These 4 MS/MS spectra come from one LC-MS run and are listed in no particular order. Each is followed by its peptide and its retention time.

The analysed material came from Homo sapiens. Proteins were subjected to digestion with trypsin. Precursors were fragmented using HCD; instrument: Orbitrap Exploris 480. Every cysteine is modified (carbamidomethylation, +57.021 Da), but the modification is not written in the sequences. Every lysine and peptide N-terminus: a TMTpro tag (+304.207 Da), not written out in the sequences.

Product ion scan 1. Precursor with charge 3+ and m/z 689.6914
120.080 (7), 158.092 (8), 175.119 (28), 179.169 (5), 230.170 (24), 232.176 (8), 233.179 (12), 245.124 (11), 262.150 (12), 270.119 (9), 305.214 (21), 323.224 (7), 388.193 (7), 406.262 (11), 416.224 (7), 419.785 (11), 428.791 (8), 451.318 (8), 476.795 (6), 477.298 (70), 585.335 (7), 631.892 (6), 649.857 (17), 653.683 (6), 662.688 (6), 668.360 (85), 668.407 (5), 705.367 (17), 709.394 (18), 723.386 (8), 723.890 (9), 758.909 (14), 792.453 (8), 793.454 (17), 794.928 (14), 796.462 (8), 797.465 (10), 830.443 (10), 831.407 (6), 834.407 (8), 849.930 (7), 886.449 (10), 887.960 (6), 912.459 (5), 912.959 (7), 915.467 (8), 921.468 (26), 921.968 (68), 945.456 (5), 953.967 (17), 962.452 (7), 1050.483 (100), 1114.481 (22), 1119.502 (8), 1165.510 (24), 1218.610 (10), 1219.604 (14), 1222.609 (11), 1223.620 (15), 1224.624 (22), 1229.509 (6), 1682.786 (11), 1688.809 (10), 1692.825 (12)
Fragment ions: y1+ (175.119), y2+ (262.150), y10+ (1114.481), y11+ (1229.509), y12++ (831.407), b1+ (406.262), b2++ (419.785), b3++ (477.298), b5++ (585.335), b6++ (649.857), b7++ (723.386), b8++ (758.909), y1-NH3+ (158.092), y2-NH3+ (245.124), y4-CH4SO+ (416.224), y7-CH4SO+ (705.367), y8-CH4SO+ (834.407), y10-CH4SO+ (1050.483), y11-CH4SO+ (1165.510), p-CH4SO+++ (668.360), imm(F) (120.080), tag ion (305.214), b7++ 13C (723.890)
Top hit: TKN[+0.9840]SEEFAAAM[+15.9949]SR
Certainty: 99%
Eluted at 43.2 min

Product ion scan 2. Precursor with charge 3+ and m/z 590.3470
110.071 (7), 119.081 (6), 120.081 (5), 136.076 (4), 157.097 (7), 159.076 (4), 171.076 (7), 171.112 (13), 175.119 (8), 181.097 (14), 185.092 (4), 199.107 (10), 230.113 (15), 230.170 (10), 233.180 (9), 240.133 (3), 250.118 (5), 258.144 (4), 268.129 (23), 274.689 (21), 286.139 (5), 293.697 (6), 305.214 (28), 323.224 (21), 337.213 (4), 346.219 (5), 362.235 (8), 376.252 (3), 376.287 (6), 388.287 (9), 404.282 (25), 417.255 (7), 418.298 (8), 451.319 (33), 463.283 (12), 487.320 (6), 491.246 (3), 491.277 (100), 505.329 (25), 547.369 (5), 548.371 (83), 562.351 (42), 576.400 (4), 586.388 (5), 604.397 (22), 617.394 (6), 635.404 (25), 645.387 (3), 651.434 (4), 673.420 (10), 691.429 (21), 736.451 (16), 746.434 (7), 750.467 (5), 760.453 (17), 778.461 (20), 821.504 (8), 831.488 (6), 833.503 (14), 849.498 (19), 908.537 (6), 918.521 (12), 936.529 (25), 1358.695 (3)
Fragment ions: y1+ (451.319), y2+ (548.371), y2++ (274.689), y3+ (635.404), y4+ (736.451), y5+ (833.503), y5++ (417.255), b1+ (404.282), b2+ (505.329), b3+ (604.397), b4+ (691.429), b5+ (778.461), b6+ (849.498), b7+ (936.529), y3-H2O+ (617.394), b2-H2O+ (487.320), b3-H2O+ (586.388), b4-H2O+ (673.420), b5-H2O+ (760.453), b6-H2O+ (831.488), b7-H2O+ (918.521), a1+ (376.287), a3+ (576.400), a5+ (750.467), a6+ (821.504), a7+ (908.537), int(SP-CO) (157.097), int(SA) (159.076), int(PT-CO) (171.112), int(PT-H2O) (181.097), int(SP) (185.092), int(PT) (199.107), int(SPT-H2O) (268.129), int(SPT) (286.139), tag ion (305.214)
Top hit: VTVSSASPTSPK
Certainty: 99%
Eluted at 55.3 min

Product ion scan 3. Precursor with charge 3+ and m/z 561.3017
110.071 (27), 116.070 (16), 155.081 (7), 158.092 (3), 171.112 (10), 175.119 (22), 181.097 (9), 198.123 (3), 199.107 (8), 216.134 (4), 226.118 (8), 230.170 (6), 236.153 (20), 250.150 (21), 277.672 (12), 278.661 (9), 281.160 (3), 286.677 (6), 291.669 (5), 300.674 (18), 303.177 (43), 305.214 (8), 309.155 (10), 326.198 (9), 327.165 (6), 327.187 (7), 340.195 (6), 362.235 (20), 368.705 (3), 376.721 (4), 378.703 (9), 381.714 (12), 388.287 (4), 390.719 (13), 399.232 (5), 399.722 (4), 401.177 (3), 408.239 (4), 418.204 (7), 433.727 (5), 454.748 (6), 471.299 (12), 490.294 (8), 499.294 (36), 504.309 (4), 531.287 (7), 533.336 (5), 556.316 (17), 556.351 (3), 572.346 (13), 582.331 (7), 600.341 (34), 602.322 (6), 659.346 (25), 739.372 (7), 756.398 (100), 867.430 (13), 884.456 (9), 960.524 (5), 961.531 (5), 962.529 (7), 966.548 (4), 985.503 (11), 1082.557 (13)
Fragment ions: y1+ (175.119), y2+ (303.177), y3+ (418.204), y4+ (531.287), y5+ (602.322), y6+ (659.346), y7+ (756.398), y7++ (378.703), y8+ (884.456), y9+ (985.503), y10+ (1082.557), b1+ (362.235), b2+ (499.294), b2++ (250.150), b3+ (600.341), b3++ (300.674), b5++ (399.722), y1-NH3+ (158.092), y3-NH3+ (401.177), y7-NH3+ (739.372), y8-NH3+ (867.430), b3-H2O+ (582.331), b3-H2O++ (291.669), b4-H2O++ (340.195), b5-H2O++ (390.719), b6-H2O++ (454.748), a2+ (471.299), a3+ (572.346), int(PG) (155.081), int(TP-CO) (171.112), int(TP-H2O) (181.097), int(QP-CO) (198.123), int(TP) (199.107), int(QP) (226.118), int(PTQ-H2O) (309.155), int(PTQ) (327.165), imm(H) (110.071), tag ion (305.214)
Top hit: GHTPTQPGALN[+0.9840]QR
Certainty: 95%
Eluted at 27.4 min

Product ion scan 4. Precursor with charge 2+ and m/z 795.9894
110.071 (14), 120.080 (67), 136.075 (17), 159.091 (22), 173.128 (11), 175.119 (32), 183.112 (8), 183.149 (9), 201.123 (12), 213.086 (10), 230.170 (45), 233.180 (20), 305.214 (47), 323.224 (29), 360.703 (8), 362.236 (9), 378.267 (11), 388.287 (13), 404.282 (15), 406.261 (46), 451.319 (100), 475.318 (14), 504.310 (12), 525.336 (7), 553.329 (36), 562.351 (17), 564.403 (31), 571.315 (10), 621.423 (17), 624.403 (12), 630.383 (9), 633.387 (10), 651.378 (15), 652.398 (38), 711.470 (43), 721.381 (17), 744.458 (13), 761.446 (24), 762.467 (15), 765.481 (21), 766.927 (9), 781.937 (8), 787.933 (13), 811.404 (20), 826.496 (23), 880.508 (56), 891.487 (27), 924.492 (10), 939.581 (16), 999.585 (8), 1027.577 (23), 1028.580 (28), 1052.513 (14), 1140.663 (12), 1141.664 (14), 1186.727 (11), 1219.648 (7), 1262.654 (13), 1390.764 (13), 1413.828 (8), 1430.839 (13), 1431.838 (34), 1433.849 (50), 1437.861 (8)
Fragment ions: y1+ (451.319), y2+ (564.403), y3+ (711.470), y4+ (826.496), y5+ (939.581), b1+ (406.261), b2+ (553.329), b3+ (652.398), b4+ (765.481), b5+ (880.508), b6+ (1027.577), b7+ (1140.663), a1+ (378.267), a2+ (525.336), a3+ (624.403), a6+ (999.585), imm(F) (120.080), tag ion (305.214), b6+ 13C (1028.580), b7+ 13C (1141.664)
Top hit: TFVLN[+0.9840]FIK
Certainty: 99%
Eluted at 102.2 min